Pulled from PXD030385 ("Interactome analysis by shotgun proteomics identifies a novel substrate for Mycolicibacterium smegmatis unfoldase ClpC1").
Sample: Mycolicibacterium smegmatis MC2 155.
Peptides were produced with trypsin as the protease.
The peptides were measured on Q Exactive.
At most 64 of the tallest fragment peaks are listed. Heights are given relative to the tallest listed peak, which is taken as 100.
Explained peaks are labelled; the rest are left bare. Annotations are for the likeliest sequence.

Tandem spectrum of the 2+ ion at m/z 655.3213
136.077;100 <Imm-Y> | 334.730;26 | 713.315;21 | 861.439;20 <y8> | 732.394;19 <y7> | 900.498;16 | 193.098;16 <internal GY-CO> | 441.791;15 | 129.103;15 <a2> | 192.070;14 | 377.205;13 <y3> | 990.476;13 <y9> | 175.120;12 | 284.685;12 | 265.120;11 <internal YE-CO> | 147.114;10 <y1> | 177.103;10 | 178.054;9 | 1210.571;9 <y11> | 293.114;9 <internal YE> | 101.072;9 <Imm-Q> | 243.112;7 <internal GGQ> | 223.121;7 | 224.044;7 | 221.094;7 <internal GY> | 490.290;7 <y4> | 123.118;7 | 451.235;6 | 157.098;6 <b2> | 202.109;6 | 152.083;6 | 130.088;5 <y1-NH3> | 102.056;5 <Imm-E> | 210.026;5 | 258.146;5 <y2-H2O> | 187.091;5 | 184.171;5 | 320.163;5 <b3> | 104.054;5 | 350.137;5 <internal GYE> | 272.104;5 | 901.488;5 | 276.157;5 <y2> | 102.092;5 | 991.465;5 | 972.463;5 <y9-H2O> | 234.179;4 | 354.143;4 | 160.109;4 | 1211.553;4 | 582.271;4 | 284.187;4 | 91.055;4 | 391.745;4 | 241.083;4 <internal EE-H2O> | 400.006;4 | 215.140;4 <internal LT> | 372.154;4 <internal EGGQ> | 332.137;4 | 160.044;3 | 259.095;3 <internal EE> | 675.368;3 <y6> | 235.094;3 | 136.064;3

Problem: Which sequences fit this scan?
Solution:
1. VGYEEGGQLTEK [secure]

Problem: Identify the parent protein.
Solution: ATP-dependent Clp protease ATP-binding subunit ClpC1 (clpC1, A0R574), residues 602 to 613.

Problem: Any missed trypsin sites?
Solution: Missed cleavages: none.

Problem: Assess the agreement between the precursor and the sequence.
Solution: From the calculated m/z, 655.3172, an error of +6.3 ppm follows.